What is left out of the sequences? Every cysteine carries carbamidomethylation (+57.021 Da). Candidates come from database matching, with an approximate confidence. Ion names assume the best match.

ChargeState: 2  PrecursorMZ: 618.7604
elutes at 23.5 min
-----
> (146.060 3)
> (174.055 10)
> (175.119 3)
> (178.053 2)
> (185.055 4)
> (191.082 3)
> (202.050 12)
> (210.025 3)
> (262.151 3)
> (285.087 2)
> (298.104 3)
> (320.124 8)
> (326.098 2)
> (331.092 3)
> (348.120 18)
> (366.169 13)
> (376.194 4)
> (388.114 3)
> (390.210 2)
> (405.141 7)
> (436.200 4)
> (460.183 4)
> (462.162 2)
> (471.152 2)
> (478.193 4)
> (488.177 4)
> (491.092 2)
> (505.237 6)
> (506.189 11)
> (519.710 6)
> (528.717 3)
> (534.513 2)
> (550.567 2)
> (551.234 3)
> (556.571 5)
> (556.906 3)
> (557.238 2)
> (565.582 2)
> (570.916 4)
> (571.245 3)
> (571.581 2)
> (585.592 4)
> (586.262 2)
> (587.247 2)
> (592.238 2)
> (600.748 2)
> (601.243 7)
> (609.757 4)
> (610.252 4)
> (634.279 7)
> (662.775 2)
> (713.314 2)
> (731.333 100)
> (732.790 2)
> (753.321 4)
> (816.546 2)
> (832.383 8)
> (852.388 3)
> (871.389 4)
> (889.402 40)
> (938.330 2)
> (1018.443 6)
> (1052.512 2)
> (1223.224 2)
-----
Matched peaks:
175.119 → y1
262.151 → y2
376.194 → y3
505.237 → y4
634.279 → y5
731.333 → y6
366.169 → y6(2+)
832.383 → y7
889.402 → y8
1018.443 → y9
348.120 → b2
405.141 → b3
506.189 → b4
871.389 → y8-H2O
436.200 → y8-H2O(2+)
488.177 → b4-H2O
191.082 → a1
320.124 → a2
478.193 → a4
609.757 → parent-H2O(2+)
610.252 → parent-NH3(2+)
Proposed peptides:
1) W[Dioxidation]EGTPEENSR (fairly high, 90%)
Mods: dioxidation on W1 | Chemical formula: C50H73N15O22 | Calculated mass: 1235.5055 Da | Share of listed intensity explained: 65% | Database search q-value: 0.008 | Neutral mass: 1235.506 Da | Order not fixed by the main ion series: none

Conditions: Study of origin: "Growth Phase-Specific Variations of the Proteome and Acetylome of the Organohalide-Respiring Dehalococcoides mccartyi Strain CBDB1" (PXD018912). Organism of origin: Dehalococcoides mccartyi CBDB1. The study examines how the proteome and the lysine acetylome of the organohalide-respiring bacterium Dehalococcoides mccartyi strain CBDB1 change across growth phases when it grows on 1,2,3-trichlorobenzene. Triplicate cultures were harvested in exponential and stationary phase. A second experiment also covered the inoculum and a control culture without electron acceptor, alongside transcript quantification of reductive dehalogenase genes. Conditions of this sample: strain: CBDB1; material: cells; medium: carbonate-buffered synthetic medium with acetate, hydrogen and 1,2,3-trichlorobenzene. Proteins were subjected to digestion with trypsin.